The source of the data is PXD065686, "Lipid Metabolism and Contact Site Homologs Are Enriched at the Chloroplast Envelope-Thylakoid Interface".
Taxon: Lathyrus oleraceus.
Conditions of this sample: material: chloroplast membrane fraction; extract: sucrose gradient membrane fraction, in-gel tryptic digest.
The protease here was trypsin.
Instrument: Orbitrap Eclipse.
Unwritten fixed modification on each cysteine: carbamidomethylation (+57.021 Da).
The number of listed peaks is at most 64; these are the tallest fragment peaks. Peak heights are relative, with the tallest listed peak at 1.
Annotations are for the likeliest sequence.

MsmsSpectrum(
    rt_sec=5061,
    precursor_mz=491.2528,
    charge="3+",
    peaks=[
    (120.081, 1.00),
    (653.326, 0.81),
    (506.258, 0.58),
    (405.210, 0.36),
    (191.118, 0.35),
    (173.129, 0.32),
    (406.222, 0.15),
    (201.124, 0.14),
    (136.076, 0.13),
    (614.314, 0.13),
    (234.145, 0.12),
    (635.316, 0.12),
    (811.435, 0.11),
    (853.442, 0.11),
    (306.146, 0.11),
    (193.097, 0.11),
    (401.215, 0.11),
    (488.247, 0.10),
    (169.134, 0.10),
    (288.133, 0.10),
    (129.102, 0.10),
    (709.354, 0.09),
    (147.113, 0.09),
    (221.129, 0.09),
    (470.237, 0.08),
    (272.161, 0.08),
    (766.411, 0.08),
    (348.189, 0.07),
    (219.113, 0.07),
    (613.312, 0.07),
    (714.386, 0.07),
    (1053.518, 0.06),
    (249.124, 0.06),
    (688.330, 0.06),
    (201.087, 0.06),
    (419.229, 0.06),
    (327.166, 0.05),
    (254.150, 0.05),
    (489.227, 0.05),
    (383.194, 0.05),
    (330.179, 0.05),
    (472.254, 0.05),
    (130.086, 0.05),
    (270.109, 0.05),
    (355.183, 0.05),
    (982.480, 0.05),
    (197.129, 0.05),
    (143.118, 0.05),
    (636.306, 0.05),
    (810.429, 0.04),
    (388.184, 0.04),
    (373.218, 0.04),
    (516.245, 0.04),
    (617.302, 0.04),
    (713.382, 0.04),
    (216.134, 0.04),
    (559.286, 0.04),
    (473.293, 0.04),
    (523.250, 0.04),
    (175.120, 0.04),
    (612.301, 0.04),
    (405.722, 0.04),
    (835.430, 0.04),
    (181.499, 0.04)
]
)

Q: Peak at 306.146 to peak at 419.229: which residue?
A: The observed gap, 113.083, agrees with the residue mass of leucine or isoleucine (L/I), 113.084.

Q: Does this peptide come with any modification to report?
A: No, there is none to report.

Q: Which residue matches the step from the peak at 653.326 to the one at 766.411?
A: Delta = 113.085; match: leucine or isoleucine (L/I) (residue mass 113.084).

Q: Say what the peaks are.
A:
- 147.11: y1
- 234.15: y2
- 348.19: y3
- 405.21: y4
- 506.26: y5
- 653.33: y6
- 327.17: y6++
- 766.41: y7
- 853.44: y8
- 982.48: y9
- 1053.52: y10
- 219.11: b2
- 306.15: b3
- 419.23: b4
- 129.10: y1-H2O
- 130.09: y1-NH3
- 216.13: y2-H2O
- 330.18: y3-H2O
- 388.18: y4-NH3
- 488.25: y5-H2O
- 489.23: y5-NH3
- 635.32: y6-H2O
- 636.31: y6-NH3
- 835.43: y8-H2O
- 288.13: b3-H2O
- 401.22: b4-H2O
- 472.25: b5-H2O
- 688.33: b7-H2O
- 191.12: a2
- 173.13: int(SL-CO)
- 201.09: int(AE)
- 201.12: int(SL)
- 221.13: int(FT-CO)
- 249.12: int(FT)
- 254.15: int(SLA-H2O)
- 272.16: int(SLA)
- 120.08: F immonium

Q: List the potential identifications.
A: AFSLAESIFTGNSK (high)

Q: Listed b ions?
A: b2, b3 and b4.

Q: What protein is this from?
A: Large ribosomal subunit protein bL32c (rpl32, D5MAN2, Pisum sativum), residues 31 to 44.

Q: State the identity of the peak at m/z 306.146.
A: m/z 306.146: b3, the first 3 residues (AFS), charge 1+.

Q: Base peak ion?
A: Ion F immonium is the peak at m/z 120.081: the immonium ion of phenylalanine.